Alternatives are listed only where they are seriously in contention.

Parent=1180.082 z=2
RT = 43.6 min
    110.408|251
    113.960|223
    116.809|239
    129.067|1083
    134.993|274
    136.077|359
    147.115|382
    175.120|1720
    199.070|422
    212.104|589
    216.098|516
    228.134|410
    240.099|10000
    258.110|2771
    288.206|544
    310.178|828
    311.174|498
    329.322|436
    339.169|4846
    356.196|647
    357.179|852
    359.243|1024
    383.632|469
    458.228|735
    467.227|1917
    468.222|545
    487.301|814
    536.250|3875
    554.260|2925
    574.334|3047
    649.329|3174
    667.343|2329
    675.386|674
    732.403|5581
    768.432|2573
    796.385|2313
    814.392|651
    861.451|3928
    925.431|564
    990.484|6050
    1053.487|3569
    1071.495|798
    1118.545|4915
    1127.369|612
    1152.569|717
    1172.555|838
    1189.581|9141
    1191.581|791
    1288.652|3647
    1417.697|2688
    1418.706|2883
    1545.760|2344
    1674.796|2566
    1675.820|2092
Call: [Acetyl]-SQVQSLEQEVAQEEGTSQALR
Assignment confidence: 0.99
Modified residues: acetylation on the N-terminus | Theoretical neutral mass: 2358.1299 Da | Bonds covered: 17 of 20 | From protein: Centrosomal protein of 85 kDa (CEP85, Q6P2H3) | Taxon: Homo sapiens | Order not fixed by the main ion series: S1-Q2, Q4-L6
Matched peaks:
* 175.120 = y1
* 216.098 = internal QS
* 228.134 = internal QV
* 240.099 = b2-H2O
* 258.110 = b2
* 288.206 = y2
* 339.169 = b3-H2O
* 356.196 = internal QVQ
* 357.179 = b3
* 359.243 = y3
* 458.228 = internal QSLE
* 467.227 = b4-H2O
* 487.301 = y4
* 554.260 = b5-H2O
* 574.334 = y5
* 667.343 = b6-H2O
* 675.386 = y6
* 732.403 = y7
* 796.385 = b7-H2O
* 814.392 = b7
* 861.451 = y8
* 925.431 = b8-NH3
* 990.484 = y9
* 1053.487 = b9-H2O
* 1071.495 = b9
* 1118.545 = y10
* 1152.569 = b10-H2O
* 1172.555 = y11-NH3
* 1189.581 = y11
* 1288.652 = y12
* 1417.697 = y13
* 1418.706 = y13 M+1
* 1545.760 = y14
* 1674.796 = y15

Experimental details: The sample material stems from Homo sapiens. enzyme=trypsin. Frag. method: HCD.